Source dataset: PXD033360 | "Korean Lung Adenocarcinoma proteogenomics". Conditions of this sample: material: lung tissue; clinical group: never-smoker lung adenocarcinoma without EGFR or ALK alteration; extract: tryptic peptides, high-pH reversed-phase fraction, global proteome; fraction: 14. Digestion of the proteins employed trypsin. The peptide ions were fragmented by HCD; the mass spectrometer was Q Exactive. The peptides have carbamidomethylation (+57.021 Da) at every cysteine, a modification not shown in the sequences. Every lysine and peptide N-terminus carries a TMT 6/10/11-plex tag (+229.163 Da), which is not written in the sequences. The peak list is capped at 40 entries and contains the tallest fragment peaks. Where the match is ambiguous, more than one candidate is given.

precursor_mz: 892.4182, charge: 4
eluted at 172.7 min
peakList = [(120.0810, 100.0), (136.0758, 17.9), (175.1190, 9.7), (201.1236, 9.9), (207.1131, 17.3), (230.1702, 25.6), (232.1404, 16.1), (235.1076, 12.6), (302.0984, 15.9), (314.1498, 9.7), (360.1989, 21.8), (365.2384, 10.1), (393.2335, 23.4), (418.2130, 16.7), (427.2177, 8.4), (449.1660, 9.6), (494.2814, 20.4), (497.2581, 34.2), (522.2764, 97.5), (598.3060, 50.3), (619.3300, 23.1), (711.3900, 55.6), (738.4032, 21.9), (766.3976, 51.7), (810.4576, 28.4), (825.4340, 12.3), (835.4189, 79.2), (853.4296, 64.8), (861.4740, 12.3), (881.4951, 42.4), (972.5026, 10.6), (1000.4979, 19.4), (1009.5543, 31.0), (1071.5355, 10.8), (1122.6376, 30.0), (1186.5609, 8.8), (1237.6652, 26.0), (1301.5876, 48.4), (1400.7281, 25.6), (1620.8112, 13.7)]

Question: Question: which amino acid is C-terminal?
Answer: Arginine (R).

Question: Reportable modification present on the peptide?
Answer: No, none.

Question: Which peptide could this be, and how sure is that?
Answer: YEPFSFADDIGSNNCGYYDLQAVLTHQGR
Confidence: 0.99

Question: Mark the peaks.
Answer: 120.08 [imm. F], 136.08 [imm. Y], 175.12 [y1], 207.11 [int(FS-CO)], 230.17 [intact tag], 232.14 [y2], 235.11 [int(FS)], 302.10 [int(ADD)], 360.20 [y3], 365.24 [a1], 393.23 [b1], 449.17 [int(FADD)], 494.28 [a2], 497.26 [y4], 522.28 [b2], 598.31 [y5], 619.33 [b3], 711.39 [y6], 738.40 [a4], 766.40 [b4], 810.46 [y7], 825.43 [a5], 835.42 [b5-H2O], 853.43 [b5], 881.50 [y8], 972.50 [a6], 1000.50 [b6], 1009.55 [y9], 1071.54 [b7], 1122.64 [y10], 1186.56 [b8], 1237.67 [y11], 1301.59 [b9], 1400.73 [y12], 1620.81 [y14]

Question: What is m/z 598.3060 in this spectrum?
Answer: m/z 598.3060 corresponds to y5, i.e. the last 5 residues (THQGR), charge 1+.

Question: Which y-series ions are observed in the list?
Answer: y1, y2, y3, y4, y5, y6, y7, y8, y9, y10, y11, y12 and y14.

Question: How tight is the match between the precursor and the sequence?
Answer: Computed m/z 892.4176, giving +0.7 ppm error.